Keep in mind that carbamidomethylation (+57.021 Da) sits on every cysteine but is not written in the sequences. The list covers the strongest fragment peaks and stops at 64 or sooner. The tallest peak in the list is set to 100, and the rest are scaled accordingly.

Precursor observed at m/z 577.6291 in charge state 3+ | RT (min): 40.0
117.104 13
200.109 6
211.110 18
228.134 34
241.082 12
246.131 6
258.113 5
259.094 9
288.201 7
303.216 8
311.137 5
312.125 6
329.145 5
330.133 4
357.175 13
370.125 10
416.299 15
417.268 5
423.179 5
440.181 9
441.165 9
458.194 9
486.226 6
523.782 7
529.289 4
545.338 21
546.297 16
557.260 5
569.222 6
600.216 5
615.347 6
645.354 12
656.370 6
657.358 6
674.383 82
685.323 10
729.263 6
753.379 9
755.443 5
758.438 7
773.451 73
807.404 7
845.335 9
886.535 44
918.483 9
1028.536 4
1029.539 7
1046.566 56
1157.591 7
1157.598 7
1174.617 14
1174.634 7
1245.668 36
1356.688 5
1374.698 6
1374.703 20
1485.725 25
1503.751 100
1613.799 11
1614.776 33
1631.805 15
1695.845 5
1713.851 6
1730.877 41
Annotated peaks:
- y2 +RK, 303.216
- y3 +L, 416.299
- y4 +E, 545.338
- y5 +E, 674.383
- y6 +V, 773.451
- y7 +L, 886.535
- y8 +C, 1046.566
- y8^2+, 523.782
- y9 +Q, 1174.617
- y10 +A, 1245.668
- y11 +E, 1374.703
- y12 +E, 1503.751
- y13 +Q, 1631.805
- b2 +VQ, 228.134
- b3 +E, 357.175
- b4 +E, 486.226
- b5 +A, 557.260
- b6 +Q, 685.323
- b7 +C, 845.335
- y5-H2O, 656.370
- y5-NH3, 657.358
- y6-H2O, 755.443
- y8-H2O, 1028.536
- y8-NH3, 1029.539
- y9-NH3, 1157.598
- y11-H2O, 1356.688
- y12-H2O, 1485.725
- y13-H2O, 1613.799
- y13-NH3, 1614.776
- y13-H2O^2+, 807.404
- b2-NH3, 211.110
- precursor, 1730.877
- internal-EE-H2O, 241.082
- internal-EE, 259.094
- internal-EAQ-H2O, 311.137
- internal-EAQ, 329.145
Best candidate: VQEEAQCLVEELRK - 99%
Modifications: only the fixed ones
Chemical formula: C72H123N21O26S
Monoisotopic mass: 1729.8669 Da
Error: -0.8 ppm
Bonds covered: 12 of 13
Precursor neutral mass: 1729.865 Da
Order taken from the database: R13-K14

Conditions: Proteolysis was carried out with trypsin.